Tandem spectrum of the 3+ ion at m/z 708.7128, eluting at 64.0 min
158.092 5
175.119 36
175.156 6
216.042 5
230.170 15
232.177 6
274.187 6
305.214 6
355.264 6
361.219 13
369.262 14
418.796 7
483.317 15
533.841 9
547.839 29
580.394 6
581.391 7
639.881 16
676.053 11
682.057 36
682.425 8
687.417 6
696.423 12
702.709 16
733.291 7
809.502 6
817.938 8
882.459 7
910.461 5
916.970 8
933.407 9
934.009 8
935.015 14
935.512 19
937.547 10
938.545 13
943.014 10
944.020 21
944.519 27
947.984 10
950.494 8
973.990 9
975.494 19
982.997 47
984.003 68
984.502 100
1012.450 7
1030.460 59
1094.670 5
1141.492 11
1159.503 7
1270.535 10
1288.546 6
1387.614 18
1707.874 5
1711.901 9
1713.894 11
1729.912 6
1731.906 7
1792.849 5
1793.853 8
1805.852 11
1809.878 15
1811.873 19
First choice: (tmtpro)-K(tmtpro)VEEPSIY(ph)ESVR
ID confidence: very strong
Modified residues: a TMTpro tag on the N-terminus, a TMTpro tag on K1 and phosphorylation on Y8
Formula: C79[13C]14H153N18[15N]4O31P
Error: +0.2 ppm
Intensity explained: 38%
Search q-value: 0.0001
Residues the ladder does not order: none
Assignments:
y1-NH3 158.092
y1 175.119
imm Y(ph) 216.042
y2 274.187
whole tag 305.214
y3 361.219
b1^2+ 369.262
b2^2+ 418.796
b3^2+ 483.317
b4^2+ 547.839
b6^2+ 639.881
precursor-H3PO4^3+ 676.053
b7-H2O^2+ 687.417
b7^2+ 696.423
precursor-H2O^3+ 702.709
y5 733.291
b8^2+ 817.938
b9^2+ 882.459
b10-H2O^2+ 916.970
y7 933.407
y8-H2O 1012.450
y8 1030.460
b4 1094.670
y9-H2O 1141.492
y9 1159.503
y10-H2O 1270.535
y10 1288.546
y11 1387.614

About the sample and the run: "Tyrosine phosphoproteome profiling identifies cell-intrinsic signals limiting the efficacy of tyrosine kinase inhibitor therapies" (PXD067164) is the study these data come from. Species of origin: Homo sapiens. Sample details: material: cultured cancer cells; medium: RPMI-1640 with 10% FBS; extract: phosphotyrosine peptide immunoprecipitation then Fe-NTA enrichment. Cleaved with trypsin. Tandem mass spectra were obtained on Orbitrap Exploris 480 by means of HCD fragmentation.